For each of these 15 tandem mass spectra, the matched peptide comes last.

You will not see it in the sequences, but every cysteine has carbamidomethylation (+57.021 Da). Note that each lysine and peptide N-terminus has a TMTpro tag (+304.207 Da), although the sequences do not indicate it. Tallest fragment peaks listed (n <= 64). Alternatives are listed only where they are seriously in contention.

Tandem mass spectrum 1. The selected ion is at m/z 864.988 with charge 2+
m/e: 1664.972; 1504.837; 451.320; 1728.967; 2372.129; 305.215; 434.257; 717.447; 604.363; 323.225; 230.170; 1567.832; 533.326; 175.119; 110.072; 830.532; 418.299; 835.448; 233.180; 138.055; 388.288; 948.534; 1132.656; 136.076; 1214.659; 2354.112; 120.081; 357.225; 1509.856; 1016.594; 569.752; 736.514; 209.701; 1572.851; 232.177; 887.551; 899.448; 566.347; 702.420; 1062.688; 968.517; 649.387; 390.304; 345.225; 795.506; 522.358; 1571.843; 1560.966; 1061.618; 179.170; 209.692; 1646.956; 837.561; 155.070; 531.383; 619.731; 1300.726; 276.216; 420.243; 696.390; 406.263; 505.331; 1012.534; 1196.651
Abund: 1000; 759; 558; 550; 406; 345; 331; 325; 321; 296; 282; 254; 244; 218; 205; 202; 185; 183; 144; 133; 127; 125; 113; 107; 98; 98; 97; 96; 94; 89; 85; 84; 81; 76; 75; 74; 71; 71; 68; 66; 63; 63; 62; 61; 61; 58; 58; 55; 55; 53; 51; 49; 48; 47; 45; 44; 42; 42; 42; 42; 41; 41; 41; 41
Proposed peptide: EVALLGEM[Oxidation]DK (very strong)
PTMs: oxidation on M8
Elemental formula: C63[13C]14H131N13[15N]4O24S
Bond coverage: 9 of 9
Organism: Python bivittatus
Observed mass: 1727.961 Da
Order not shown by the fragments: none
Peak annotations: tag ion at 305.22, a1 at 406.26, b1 at 434.26, y1 at 451.32, a2 at 505.33, b2 at 533.33, y2 at 566.35, b3 at 604.36, y3-CH4SO at 649.39, b4 at 717.45, b5 at 830.53, y5-CH4SO at 835.45, b6 at 887.55, y5 at 899.45, y6-CH4SO at 948.53, y6 at 1012.53, b7 at 1016.59, y7-CH4SO at 1061.62, y8-CH4SO at 1132.66, y8 at 1196.65, b9-CH4SO at 1214.66, prec at 1728.97

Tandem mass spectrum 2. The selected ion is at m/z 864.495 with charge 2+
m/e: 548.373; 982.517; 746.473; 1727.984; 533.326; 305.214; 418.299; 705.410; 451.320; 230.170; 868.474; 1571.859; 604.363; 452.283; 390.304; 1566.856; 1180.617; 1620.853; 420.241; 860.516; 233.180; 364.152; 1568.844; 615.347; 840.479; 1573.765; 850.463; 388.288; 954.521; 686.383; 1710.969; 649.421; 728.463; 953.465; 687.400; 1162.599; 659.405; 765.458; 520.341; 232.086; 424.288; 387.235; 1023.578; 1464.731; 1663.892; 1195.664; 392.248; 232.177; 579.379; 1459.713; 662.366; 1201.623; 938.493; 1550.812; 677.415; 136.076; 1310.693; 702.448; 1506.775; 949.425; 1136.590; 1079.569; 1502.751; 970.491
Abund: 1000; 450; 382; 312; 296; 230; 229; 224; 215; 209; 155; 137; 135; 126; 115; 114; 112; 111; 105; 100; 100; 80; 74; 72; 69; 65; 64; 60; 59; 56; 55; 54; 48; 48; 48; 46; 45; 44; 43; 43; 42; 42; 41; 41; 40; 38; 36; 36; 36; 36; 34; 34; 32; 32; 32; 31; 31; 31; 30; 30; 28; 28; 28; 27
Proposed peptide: IDATYNPTPK (very strong)
PTMs: only the fixed ones
Elemental formula: C66[13C]14H128N14[15N]4O23
Bond coverage: 9 of 9
Organism: Python bivittatus
Observed mass: 1726.975 Da
Order not shown by the fragments: none
Peak annotations: immonium Y at 136.08, tag ion at 305.21, a1 at 390.30, b1 at 418.30, y1 at 451.32, b2 at 533.33, y2 at 548.37, b3 at 604.36, y3 at 649.42, a4 at 677.42, b4-H2O at 687.40, b4 at 705.41, y4-H2O at 728.46, y4 at 746.47, a5 at 840.48, b5-H2O at 850.46, y5 at 860.52, b5 at 868.47, a6 at 954.52, b6 at 982.52, y6 at 1023.58, b7 at 1079.57, b8-H2O at 1162.60, b8 at 1180.62, y8 at 1195.66, y9 at 1310.69, prec at 1727.98

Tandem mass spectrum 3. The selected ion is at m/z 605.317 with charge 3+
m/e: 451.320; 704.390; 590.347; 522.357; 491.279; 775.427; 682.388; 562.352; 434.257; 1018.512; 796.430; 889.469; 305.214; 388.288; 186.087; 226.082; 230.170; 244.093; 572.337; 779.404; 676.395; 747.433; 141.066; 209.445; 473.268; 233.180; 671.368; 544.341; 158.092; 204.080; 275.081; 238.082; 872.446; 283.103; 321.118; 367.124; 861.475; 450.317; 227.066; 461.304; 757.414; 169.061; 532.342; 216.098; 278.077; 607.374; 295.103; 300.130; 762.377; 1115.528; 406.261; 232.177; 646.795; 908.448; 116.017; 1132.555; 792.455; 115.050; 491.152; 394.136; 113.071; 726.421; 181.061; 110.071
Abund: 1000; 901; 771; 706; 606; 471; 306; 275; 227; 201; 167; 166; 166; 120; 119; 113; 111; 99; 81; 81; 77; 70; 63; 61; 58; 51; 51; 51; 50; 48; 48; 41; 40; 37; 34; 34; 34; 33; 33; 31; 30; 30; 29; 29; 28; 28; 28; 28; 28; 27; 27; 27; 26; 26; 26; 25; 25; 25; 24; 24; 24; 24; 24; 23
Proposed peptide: EGVNANENCAK (very strong)
PTMs: only the fixed ones
Elemental formula: C62[13C]14H126N18[15N]4O26S
Bond coverage: 10 of 10
Organism: Python bivittatus
Observed mass: 1812.929 Da
Order not shown by the fragments: none
Peak annotations: internal NA-CO at 158.09, internal NA at 186.09, internal NE-CO at 216.10, internal NE-H2O at 226.08, internal NE at 244.09, internal NC at 275.08, internal NAN at 300.13, tag ion at 305.21, a1 at 406.26, b1 at 434.26, y1 at 451.32, b2-H2O at 473.27, b2 at 491.28, y2 at 522.36, a3 at 562.35, b3-H2O at 572.34, b3 at 590.35, a4 at 676.40, y3 at 682.39, b4 at 704.39, a5 at 747.43, b5-H2O at 757.41, b5 at 775.43, y4-NH3 at 779.40, y4 at 796.43, a6 at 861.48, b6-NH3 at 872.45, b6 at 889.47, y5-NH3 at 908.45, b7 at 1018.51, b8-NH3 at 1115.53, b8 at 1132.56

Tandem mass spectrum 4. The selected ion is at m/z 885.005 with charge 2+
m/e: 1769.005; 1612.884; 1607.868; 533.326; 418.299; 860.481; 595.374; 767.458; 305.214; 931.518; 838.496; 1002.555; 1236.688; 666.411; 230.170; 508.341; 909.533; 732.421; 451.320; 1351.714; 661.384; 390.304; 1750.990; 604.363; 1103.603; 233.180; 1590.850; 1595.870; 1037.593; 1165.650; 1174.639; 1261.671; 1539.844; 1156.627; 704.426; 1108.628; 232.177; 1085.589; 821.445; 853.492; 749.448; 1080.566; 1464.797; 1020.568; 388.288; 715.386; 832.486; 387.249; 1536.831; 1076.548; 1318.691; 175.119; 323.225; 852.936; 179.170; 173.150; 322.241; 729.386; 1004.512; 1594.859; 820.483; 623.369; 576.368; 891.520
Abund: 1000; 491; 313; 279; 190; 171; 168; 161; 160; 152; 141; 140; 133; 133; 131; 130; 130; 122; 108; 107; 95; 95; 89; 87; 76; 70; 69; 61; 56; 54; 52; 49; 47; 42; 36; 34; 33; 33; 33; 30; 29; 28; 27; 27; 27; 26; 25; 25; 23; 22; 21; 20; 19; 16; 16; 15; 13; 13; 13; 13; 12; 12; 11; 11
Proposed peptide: IDAGAQAATASGK (very strong)
PTMs: only the fixed ones
Elemental formula: C63[13C]14H131N17[15N]4O25
Bond coverage: 12 of 12
Organism: Python bivittatus
Observed mass: 1767.995 Da
Order not shown by the fragments: none
Peak annotations: tag ion at 305.21, a1 at 390.30, b1 at 418.30, y1 at 451.32, y2 at 508.34, b2 at 533.33, a3 at 576.37, y3 at 595.37, b3 at 604.36, b4 at 661.38, y4 at 666.41, a5 at 704.43, b5 at 732.42, y5-H2O at 749.45, y5 at 767.46, y6-H2O at 820.48, a6 at 832.49, y6 at 838.50, b6 at 860.48, y7-H2O at 891.52, y7 at 909.53, b7 at 931.52, b8 at 1002.56, y8-NH3 at 1020.57, y8 at 1037.59, b9-H2O at 1085.59, b9 at 1103.60, y9 at 1108.63, b10-H2O at 1156.63, y10 at 1165.65, b10 at 1174.64, y11 at 1236.69, b11 at 1261.67, b12 at 1318.69, y12 at 1351.71, prec at 1769.01

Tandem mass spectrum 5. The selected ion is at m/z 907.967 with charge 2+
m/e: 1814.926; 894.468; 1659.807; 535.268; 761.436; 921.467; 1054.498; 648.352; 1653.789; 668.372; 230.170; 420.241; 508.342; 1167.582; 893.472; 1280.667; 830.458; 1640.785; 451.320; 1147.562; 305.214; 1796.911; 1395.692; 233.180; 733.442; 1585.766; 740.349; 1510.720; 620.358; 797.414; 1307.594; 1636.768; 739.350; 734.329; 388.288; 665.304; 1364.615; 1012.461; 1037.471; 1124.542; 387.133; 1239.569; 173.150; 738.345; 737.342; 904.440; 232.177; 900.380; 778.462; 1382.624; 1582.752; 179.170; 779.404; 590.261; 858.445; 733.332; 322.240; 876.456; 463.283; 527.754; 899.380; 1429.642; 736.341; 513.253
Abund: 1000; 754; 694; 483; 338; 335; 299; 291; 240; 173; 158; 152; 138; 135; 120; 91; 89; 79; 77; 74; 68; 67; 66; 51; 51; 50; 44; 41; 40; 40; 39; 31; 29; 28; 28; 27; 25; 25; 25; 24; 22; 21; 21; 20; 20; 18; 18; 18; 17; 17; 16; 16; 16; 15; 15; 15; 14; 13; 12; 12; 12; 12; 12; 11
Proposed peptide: DDILCPECGK (very strong)
PTMs: only the fixed ones
Elemental formula: C64[13C]14H129N15[15N]4O25S2
Bond coverage: 9 of 9
Organism: Python bivittatus
Observed mass: 1813.919 Da
Order not shown by the fragments: none
Peak annotations: tag ion at 305.21, internal CPE at 387.13, b1 at 420.24, y1 at 451.32, y2 at 508.34, y6++ at 527.75, b2 at 535.27, a3 at 620.36, b3 at 648.35, y3 at 668.37, a4 at 733.44, b4 at 761.44, y4-H2O at 779.40, y4 at 797.41, y5-H2O at 876.46, a5 at 893.47, y5 at 894.47, b5 at 921.47, y6-NH3 at 1037.47, y6 at 1054.50, b7 at 1147.56, y7 at 1167.58, y8 at 1280.67, b8 at 1307.59, b9 at 1364.62, y9 at 1395.69, prec at 1814.93

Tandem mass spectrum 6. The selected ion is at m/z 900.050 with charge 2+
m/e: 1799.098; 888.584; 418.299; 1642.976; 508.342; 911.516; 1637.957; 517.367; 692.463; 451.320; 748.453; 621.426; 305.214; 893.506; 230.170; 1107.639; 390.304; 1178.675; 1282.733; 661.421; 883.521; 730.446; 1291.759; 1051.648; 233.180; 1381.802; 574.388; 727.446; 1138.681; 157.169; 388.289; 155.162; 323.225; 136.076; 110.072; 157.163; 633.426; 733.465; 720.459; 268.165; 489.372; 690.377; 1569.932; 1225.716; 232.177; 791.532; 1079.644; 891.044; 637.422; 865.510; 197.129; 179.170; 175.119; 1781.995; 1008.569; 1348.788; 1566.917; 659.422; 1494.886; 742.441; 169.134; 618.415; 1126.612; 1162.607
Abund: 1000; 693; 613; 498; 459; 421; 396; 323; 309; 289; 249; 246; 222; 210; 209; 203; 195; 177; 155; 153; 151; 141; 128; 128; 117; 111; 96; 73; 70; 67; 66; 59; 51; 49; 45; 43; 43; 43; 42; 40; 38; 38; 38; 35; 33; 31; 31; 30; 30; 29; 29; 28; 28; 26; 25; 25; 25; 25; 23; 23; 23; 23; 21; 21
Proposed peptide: LVGSSYPVALGK (very strong)
PTMs: only the fixed ones
Elemental formula: C71[13C]14H141N15[15N]4O22
Bond coverage: 11 of 11
Organism: Python bivittatus
Observed mass: 1798.085 Da
Order not shown by the fragments: none
Peak annotations: immonium Y at 136.08, internal PV-CO at 169.13, internal PV at 197.13, internal PVA at 268.17, tag ion at 305.21, a1 at 390.30, b1 at 418.30, y1 at 451.32, a2 at 489.37, y2 at 508.34, b2 at 517.37, b3 at 574.39, y3 at 621.43, a4 at 633.43, b4 at 661.42, y4 at 692.46, a5 at 720.46, b5-H2O at 730.45, b5 at 748.45, y5 at 791.53, a6 at 883.52, y6 at 888.58, prec-H2O++ at 891.04, b6-H2O at 893.51, b6 at 911.52, b7 at 1008.57, y7 at 1051.65, a8 at 1079.64, b8 at 1107.64, y8 at 1138.68, b9 at 1178.68, y9 at 1225.72, y10 at 1282.73, b10 at 1291.76, b11 at 1348.79, y11 at 1381.80, prec at 1799.10

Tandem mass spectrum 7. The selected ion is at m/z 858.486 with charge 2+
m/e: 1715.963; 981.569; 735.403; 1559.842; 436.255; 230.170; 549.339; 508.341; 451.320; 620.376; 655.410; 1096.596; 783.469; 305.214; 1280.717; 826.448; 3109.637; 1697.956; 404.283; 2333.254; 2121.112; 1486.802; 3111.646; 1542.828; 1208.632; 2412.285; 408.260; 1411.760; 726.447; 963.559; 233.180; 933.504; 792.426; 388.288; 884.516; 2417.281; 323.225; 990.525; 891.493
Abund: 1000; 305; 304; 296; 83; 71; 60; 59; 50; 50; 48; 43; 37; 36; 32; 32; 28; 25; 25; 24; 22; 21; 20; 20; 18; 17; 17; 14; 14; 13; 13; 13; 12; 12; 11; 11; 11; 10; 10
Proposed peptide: MLADPTGAFGK (very strong)
PTMs: only the fixed ones
Elemental formula: C65[13C]14H128N14[15N]4O21S
Bond coverage: 10 of 10
Organism: Python bivittatus
Observed mass: 1714.957 Da
Order not shown by the fragments: none
Peak annotations: tag ion at 305.21, a1 at 408.26, b1 at 436.26, y1 at 451.32, y2 at 508.34, b2 at 549.34, b3 at 620.38, y3 at 655.41, y4 at 726.45, b4 at 735.40, y5 at 783.47, y6 at 884.52, b6 at 933.50, y7-H2O at 963.56, y7 at 981.57, b7 at 990.53, y8 at 1096.60, b9 at 1208.63, y10 at 1280.72, prec at 1715.96

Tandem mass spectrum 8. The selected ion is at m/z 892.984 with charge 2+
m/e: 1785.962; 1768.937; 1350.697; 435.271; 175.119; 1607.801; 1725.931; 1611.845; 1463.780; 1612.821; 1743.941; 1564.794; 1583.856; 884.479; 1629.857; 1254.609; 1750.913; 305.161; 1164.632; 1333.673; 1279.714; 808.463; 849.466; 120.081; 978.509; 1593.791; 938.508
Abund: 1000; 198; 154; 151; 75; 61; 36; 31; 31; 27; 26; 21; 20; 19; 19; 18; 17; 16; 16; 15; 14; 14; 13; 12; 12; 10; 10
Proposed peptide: ARFEELNADLFR (strong)
PTMs: only the fixed ones
Elemental formula: C74[13C]7H126N20[15N]2O23
Bond coverage: 5 of 11
Observed mass: 1783.953 Da
Order not shown by the fragments: A1-E4, E5-N7, A8-D9
Peak annotations: immonium F at 120.08, y1 at 175.12, y2-NH3 at 305.16, y3 at 435.27, b4 at 808.46, b7 at 1164.63, b9-NH3 at 1333.67, b9 at 1350.70, b10 at 1463.78

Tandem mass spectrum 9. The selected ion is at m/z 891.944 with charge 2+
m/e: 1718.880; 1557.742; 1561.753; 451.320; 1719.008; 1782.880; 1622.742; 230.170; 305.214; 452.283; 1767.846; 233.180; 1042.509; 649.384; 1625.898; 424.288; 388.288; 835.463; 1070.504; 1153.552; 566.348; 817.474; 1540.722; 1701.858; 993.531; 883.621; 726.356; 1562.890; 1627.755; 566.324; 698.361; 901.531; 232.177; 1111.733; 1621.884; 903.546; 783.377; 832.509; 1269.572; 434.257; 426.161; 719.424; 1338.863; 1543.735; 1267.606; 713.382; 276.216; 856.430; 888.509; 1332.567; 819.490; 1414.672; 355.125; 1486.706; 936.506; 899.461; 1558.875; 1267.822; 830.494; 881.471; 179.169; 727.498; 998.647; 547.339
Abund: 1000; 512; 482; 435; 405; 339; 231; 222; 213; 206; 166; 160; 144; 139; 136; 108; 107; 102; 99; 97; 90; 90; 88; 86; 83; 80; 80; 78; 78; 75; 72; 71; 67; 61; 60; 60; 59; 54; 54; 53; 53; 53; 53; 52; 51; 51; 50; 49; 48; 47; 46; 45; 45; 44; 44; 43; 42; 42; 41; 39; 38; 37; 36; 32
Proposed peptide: FNCGTWM[Oxidation]DK (very strong)
PTMs: oxidation on M7
Elemental formula: C66[13C]14H121N15[15N]4O22S2
Bond coverage: 8 of 8
Organism: Python bivittatus
Observed mass: 1781.873 Da
Order not shown by the fragments: none
Peak annotations: tag ion at 305.21, a1 at 424.29, y1 at 451.32, b1 at 452.28, b2 at 566.32, y2 at 566.35, y3-CH4SO at 649.38, a3 at 698.36, y3 at 713.38, b3 at 726.36, b4 at 783.38, y4-CH4SO at 835.46, y4 at 899.46, y5-CH4SO at 936.51, y6-CH4SO at 993.53, a6 at 1042.51, b6 at 1070.50, y8-CH4SO at 1267.61, b8 at 1332.57, prec at 1782.88

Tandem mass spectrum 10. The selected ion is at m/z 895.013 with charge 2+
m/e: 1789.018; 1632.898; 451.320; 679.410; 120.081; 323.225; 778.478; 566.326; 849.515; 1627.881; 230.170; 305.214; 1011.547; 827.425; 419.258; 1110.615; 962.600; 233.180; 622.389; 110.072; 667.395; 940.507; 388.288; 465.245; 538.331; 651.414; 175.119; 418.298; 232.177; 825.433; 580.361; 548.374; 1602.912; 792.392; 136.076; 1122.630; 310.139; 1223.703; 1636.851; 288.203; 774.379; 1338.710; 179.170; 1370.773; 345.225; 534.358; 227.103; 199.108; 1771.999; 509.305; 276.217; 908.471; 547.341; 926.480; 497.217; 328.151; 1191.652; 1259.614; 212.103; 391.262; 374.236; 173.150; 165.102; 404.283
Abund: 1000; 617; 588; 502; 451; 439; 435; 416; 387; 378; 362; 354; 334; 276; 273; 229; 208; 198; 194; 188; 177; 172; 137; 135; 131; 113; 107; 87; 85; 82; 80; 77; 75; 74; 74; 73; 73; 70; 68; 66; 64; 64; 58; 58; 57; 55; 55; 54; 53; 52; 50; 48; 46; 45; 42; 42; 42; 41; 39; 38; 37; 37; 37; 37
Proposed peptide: NFIVALCSEK (very strong)
PTMs: only the fixed ones
Elemental formula: C68[13C]14H135N15[15N]4O22S
Bond coverage: 9 of 9
Organism: Python bivittatus
Observed mass: 1788.011 Da
Order not shown by the fragments: none
Peak annotations: immonium F at 120.08, tag ion at 305.21, a1 at 391.26, b1 at 419.26, y1 at 451.32, a2 at 538.33, b2 at 566.33, y2 at 580.36, a3 at 651.41, y3 at 667.40, b3 at 679.41, b4 at 778.48, y4 at 827.43, b5 at 849.52, y5 at 940.51, b6 at 962.60, y6 at 1011.55, y7 at 1110.62, b7 at 1122.63, b8-H2O at 1191.65, y8 at 1223.70, b9 at 1338.71, y9 at 1370.77, prec at 1789.02

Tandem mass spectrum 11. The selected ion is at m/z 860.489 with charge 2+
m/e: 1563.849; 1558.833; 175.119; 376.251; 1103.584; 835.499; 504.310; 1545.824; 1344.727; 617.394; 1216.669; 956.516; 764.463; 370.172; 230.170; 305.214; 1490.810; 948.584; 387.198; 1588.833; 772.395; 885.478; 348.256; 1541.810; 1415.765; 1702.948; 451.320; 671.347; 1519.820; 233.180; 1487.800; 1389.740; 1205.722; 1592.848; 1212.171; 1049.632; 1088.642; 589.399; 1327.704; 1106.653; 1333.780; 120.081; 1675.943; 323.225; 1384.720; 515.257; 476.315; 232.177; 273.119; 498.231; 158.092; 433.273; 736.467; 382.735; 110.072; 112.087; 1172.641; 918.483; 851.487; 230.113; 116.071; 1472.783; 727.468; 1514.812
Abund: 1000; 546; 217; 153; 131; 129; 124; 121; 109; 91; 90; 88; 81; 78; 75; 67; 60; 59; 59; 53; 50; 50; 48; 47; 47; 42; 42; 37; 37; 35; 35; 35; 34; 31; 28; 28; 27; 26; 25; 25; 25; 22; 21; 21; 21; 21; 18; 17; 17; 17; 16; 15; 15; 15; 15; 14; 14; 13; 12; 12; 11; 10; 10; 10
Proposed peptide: AQLFALTGVQPDR (very strong)
PTMs: only the fixed ones
Elemental formula: C71[13C]7H127N19[15N]2O22
Bond coverage: 11 of 12
Organism: Python bivittatus
Observed mass: 1718.963 Da
Order not shown by the fragments: P11-D12
Peak annotations: immonium R-NH3 at 112.09, immonium F at 120.08, y1-NH3 at 158.09, y1 at 175.12, y2-NH3 at 273.12, tag ion at 305.21, a1 at 348.26, y3-NH3 at 370.17, b1 at 376.25, y3 at 387.20, a2 at 476.32, y4-NH3 at 498.23, b2 at 504.31, y4 at 515.26, a3 at 589.40, b3 at 617.39, y6 at 671.35, a4 at 736.47, b4 at 764.46, y7 at 772.40, b5 at 835.50, prec-H2O++ at 851.49, y8 at 885.48, b6 at 948.58, y9 at 956.52, b7 at 1049.63, b8-H2O at 1088.64, y10 at 1103.58, b8 at 1106.65, b9 at 1205.72, y11 at 1216.67, y12-NH3 at 1327.70, b10 at 1333.78, y12 at 1344.73

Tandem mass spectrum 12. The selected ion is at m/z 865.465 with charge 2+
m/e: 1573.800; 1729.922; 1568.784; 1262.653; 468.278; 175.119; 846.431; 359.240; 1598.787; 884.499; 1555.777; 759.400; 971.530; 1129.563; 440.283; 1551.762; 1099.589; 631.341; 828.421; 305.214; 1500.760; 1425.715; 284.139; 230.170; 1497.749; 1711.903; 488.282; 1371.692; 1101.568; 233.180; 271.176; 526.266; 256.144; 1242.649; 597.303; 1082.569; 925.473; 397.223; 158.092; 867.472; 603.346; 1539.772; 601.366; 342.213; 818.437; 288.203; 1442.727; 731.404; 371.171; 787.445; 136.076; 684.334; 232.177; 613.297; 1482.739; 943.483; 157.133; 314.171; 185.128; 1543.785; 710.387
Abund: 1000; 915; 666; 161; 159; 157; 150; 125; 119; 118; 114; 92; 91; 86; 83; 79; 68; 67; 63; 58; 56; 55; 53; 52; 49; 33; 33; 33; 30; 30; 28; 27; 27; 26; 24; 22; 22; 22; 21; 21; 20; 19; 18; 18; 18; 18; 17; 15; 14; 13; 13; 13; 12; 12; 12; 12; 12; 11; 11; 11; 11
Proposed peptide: YYQSPWIEAIR (very strong)
PTMs: only the fixed ones
Elemental formula: C76[13C]7H121N17[15N]2O21
Bond coverage: 10 of 10
Organism: Python bivittatus
Observed mass: 1728.915 Da
Order not shown by the fragments: none
Peak annotations: immonium Y at 136.08, y1-NH3 at 158.09, y1 at 175.12, y2-NH3 at 271.18, y2 at 288.20, tag ion at 305.21, internal IEA at 314.17, y3-NH3 at 342.21, y3 at 359.24, internal SPW at 371.17, internal PWI at 397.22, a1 at 440.28, b1 at 468.28, y4 at 488.28, internal PWIE at 526.27, internal PWIEA at 597.30, y5 at 601.37, a2 at 603.35, b2 at 631.34, internal PWIEAI at 710.39, a3 at 731.40, b3 at 759.40, y6 at 787.45, a4 at 818.44, b4-H2O at 828.42, b4 at 846.43, y7-NH3 at 867.47, y7 at 884.50, b5-H2O at 925.47, b5 at 943.48, y8 at 971.53, y9-NH3 at 1082.57, y9 at 1099.59, a6 at 1101.57, b6 at 1129.56, b7 at 1242.65, y10 at 1262.65, b8 at 1371.69, b9 at 1442.73, prec at 1729.92

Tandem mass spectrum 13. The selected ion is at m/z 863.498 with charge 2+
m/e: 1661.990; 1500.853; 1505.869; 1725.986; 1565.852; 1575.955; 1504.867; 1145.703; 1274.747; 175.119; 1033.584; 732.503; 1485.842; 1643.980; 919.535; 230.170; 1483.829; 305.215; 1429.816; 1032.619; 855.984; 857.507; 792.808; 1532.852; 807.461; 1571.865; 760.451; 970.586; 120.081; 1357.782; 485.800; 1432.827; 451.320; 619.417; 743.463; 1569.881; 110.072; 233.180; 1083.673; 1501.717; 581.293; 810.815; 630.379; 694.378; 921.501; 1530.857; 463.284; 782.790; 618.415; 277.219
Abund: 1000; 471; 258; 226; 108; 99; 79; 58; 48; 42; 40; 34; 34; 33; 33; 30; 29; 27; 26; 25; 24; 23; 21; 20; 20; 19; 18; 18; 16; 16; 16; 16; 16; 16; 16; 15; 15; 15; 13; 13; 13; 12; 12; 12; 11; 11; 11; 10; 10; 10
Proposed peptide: M[Oxidation]ELINLLVSFAR (strong)
PTMs: oxidation on M1
Elemental formula: C72[13C]7H133N17[15N]2O21S
Bond coverage: 6 of 11
Organism: Python bivittatus
Observed mass: 1724.981 Da
Order not shown by the fragments: L6-A11
Peak annotations: immonium F at 120.08, y1 at 175.12, tag ion at 305.22, b2 at 581.29, b3-CH4SO at 630.38, b3 at 694.38, b4-CH4SO at 743.46, b4 at 807.46, b5-CH4SO at 857.51, y8 at 919.54, b5 at 921.50, b6-CH4SO at 970.59, y9 at 1032.62, b7-CH4SO at 1083.67, y10 at 1145.70, y11 at 1274.75, prec at 1725.99

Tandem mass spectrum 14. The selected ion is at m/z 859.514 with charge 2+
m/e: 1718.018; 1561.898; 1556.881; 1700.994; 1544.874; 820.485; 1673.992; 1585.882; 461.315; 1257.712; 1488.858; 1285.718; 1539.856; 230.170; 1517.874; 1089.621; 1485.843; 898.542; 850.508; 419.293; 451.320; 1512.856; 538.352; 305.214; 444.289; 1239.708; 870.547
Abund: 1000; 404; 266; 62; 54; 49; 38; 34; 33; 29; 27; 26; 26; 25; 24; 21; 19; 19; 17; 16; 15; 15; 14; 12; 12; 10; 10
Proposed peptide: RPAPATPGQSK (strong)
PTMs: only the fixed ones
Elemental formula: C63[13C]14H130N18[15N]4O21
Bond coverage: 5 of 10
Organism: Python bivittatus
Observed mass: 1717.013 Da
Order not shown by the fragments: P2-A3, P4-T6, P7-Q9
Peak annotations: tag ion at 305.21, y1 at 451.32, b1 at 461.32, y2 at 538.35, y5 at 820.49, prec-H2O++ at 850.51, a6 at 870.55, b6 at 898.54, y8 at 1089.62, y10-H2O at 1239.71, y10 at 1257.71, prec at 1718.02

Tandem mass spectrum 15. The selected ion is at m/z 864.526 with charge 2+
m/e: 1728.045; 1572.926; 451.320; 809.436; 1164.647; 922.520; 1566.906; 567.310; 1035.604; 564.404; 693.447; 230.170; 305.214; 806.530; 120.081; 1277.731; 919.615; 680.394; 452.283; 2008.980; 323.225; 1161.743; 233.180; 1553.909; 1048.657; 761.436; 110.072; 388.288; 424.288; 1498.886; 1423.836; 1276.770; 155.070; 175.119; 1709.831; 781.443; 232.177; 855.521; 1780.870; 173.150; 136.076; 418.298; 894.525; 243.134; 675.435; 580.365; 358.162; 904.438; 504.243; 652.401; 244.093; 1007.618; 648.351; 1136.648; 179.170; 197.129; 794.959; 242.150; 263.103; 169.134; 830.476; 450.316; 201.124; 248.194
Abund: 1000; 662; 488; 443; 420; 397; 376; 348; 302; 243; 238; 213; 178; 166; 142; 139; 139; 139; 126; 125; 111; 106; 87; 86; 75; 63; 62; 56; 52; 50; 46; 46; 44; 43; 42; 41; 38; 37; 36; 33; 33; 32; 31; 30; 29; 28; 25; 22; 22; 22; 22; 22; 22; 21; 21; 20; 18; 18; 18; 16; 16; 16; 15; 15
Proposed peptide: FDLELLEIK (very strong)
PTMs: only the fixed ones
Elemental formula: C69[13C]14H136N12[15N]4O22
Bond coverage: 8 of 8
Organism: Python bivittatus
Observed mass: 1727.037 Da
Order not shown by the fragments: none
Peak annotations: immonium F at 120.08, internal LE at 243.13, tag ion at 305.21, internal DLE at 358.16, a1 at 424.29, y1 at 451.32, b1 at 452.28, y2 at 564.40, b2 at 567.31, a3 at 652.40, y3-H2O at 675.44, b3 at 680.39, y3 at 693.45, a4 at 781.44, y4 at 806.53, b4 at 809.44, prec-H2O++ at 855.52, a5 at 894.53, y5 at 919.62, b5 at 922.52, b6 at 1035.60, y6 at 1048.66, a7 at 1136.65, y7 at 1161.74, b7 at 1164.65, y8 at 1276.77, b8 at 1277.73, prec at 1728.05

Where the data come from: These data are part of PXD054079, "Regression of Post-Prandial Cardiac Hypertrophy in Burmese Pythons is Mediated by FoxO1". Source organism: Python bivittatus. The sample was digested using trypsin. Instrument | Q Exactive HF-X. Charge deconvolution was applied to those fragments whose charge was readable.